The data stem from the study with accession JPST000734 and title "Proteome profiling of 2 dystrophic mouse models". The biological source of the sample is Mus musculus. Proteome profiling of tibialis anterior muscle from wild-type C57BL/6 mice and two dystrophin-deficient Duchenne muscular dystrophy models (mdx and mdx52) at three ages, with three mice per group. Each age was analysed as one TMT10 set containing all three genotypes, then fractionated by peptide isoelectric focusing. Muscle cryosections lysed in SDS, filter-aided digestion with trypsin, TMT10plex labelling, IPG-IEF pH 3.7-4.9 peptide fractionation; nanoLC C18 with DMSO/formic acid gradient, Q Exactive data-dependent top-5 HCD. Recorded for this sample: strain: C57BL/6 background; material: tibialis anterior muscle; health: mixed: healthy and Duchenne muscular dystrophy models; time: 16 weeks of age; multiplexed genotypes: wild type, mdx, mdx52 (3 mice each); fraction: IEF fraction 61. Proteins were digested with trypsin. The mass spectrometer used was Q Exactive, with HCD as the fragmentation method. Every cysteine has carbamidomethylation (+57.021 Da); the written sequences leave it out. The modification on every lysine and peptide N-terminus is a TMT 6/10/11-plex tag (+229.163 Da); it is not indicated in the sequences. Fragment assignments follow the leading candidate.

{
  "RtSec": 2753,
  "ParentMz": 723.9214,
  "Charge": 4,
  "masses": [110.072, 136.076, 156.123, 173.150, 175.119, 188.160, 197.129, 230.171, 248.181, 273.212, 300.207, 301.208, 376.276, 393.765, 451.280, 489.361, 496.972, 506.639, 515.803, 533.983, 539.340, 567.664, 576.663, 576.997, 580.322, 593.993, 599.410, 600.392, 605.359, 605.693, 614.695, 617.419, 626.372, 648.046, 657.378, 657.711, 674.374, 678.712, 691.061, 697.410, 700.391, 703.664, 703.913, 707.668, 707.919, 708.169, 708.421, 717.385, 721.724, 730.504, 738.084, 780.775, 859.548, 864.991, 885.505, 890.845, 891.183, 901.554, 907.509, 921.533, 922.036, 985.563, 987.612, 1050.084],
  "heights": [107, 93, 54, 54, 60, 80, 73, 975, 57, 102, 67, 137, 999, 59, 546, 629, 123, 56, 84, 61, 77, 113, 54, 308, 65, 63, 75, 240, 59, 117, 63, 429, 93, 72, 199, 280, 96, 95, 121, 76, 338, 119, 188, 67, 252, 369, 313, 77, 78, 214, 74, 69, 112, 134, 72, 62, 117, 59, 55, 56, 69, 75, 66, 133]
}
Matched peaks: 376.28 = y1+, 489.36 = y2+, 617.42 = y3+, 730.50 = y4+, 859.55 = y5+, 987.61 = y6+, 301.21 = b1+, 393.77 = b3++, 901.55 = b4+, 451.28 = b4++, 515.80 = b5++, 580.32 = b6++, 678.71 = b11+++, 721.72 = b12+++, 599.41 = y3-H2O+, 600.39 = y3-NH3+, 273.21 = a1+, 707.92 = precursor-CH4SO++++, 230.17 = tag ion, 708.17 = precursor-CH4SO++++ iso1, 708.42 = precursor-CH4SO++++ iso2
Best hit: AQKDEEKM[+15.9949]EIQEIQLK
Probability correct: 0.99
Modified residues: oxidation on M8; Chemical formula: C115[13C]16H222N26[15N]4O39S; Error: +4.0 ppm; Explained intensity: 57%; Backbone bonds with an ion: 11 of 15; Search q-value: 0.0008; Source protein: Tropomyosin alpha-1 chain (Tpm1, P58771); Location: 134-149; Organism: Mus musculus; Measured neutral mass: 2891.656 Da; Stretches of unproven order: Q2-K3, K7-I10